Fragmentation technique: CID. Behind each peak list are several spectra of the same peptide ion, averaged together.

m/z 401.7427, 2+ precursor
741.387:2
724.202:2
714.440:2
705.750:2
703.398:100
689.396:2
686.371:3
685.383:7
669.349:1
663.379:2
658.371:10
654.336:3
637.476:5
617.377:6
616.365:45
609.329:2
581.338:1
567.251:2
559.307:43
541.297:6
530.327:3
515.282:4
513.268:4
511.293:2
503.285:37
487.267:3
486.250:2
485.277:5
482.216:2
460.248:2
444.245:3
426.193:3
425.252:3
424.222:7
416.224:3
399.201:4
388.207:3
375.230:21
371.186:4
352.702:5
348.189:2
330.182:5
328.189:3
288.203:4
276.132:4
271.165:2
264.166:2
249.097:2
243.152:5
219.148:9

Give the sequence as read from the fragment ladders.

The precursor appears at m/z 401.7427 with charge 2+; its neutral mass is 801.471 Da.

From a start of water plus a proton (19.018), the y ions read from the C-terminal end:
y2 288.203: +269.185 = a mass that would fit L/I + R
y3 375.230: +87.027 = S
y4 503.285: +128.055 = Q
y5 616.365: +113.080 = L/I
y6 703.398: +87.033 = S
Remainder from the last y ion to MH+: 99.08 = V

From these steps alone: VSLQS[269.185]. L is written for L/I.

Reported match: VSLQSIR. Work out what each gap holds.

269.185 = IR (calculated 269.185)
Peptide mass: 801.471 Da (calculated).

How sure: almost certain, 99%
Ion assignments:
* 271.165 = y2-NH3
* 288.203 = y2
* 375.230 = y3
* 485.277 = y4-H2O
* 486.250 = y4-NH3
* 503.285 = y4
* 515.282 = b5
* 616.365 = y5
* 617.377 = y5 isotope
* 685.383 = y6-H2O
* 686.371 = y6-NH3
* 703.398 = y6